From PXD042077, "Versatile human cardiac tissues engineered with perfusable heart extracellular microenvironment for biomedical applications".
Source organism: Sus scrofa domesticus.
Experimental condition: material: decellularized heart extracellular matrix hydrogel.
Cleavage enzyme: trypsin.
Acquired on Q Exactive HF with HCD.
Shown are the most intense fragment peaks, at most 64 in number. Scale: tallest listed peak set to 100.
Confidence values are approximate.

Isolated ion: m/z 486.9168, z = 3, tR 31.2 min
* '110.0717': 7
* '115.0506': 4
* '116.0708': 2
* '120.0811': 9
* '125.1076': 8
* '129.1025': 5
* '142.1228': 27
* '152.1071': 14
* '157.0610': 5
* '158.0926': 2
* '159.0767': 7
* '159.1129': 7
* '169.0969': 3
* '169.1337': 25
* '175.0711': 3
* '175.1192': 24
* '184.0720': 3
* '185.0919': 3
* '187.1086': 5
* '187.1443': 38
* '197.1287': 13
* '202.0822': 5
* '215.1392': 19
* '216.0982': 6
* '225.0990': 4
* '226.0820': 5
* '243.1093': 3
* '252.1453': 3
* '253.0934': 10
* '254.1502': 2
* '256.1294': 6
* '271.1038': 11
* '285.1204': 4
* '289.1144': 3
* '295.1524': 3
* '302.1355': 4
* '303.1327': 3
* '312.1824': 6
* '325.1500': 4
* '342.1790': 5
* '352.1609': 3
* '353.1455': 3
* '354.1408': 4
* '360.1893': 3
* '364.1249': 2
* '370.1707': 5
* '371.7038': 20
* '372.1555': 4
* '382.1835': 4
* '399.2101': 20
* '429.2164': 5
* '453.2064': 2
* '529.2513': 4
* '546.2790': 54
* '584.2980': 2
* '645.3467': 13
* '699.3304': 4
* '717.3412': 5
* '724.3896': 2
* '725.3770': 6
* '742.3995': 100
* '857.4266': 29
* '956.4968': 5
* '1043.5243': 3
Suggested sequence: LTGGSSVDPVFSHR
P(correct): 99%
PTMs: none
Elemental formula: C63H99N19O21
Calculated mass: 1457.7263 Da
Mass error: +1.6 ppm
Explained intensity: 73%
Backbone bonds with an ion: 9 of 13
Order not fixed by the main ion series: L1-T2, G3-S5, S12-H13
Peak labels: 110.0717 -> H immonium; 115.0506 -> internal GG; 120.0811 -> F immonium; 157.0610 -> internal SS-H2O; 158.0926 -> y1-NH3; 159.0767 -> internal TG; 159.1129 -> internal SV-CO; 169.0969 -> internal SV-H2O; 175.0711 -> internal SS; 175.1192 -> y1; 184.0720 -> internal GGS-H2O; 187.1086 -> internal SV; 187.1443 -> a2; 197.1287 -> b2-H2O; 202.0822 -> internal GGS; 215.1392 -> b2; 216.0982 -> internal TGG; 225.0990 -> internal SH; 254.1502 -> b3-H2O; 289.1144 -> internal GGSS; 295.1524 -> y2-NH3; 302.1355 -> internal SVD; 303.1327 -> internal TGGS; 371.7038 -> y6(2+); 382.1835 -> y3-NH3; 399.2101 -> y3; 429.2164 -> y7(2+); 529.2513 -> y4-NH3; 546.2790 -> y4; 645.3467 -> y5; 699.3304 -> b8-H2O; 717.3412 -> b8; 724.3896 -> y6-H2O; 725.3770 -> y6-NH3; 742.3995 -> y6; 857.4266 -> y7; 956.4968 -> y8; 1043.5243 -> y9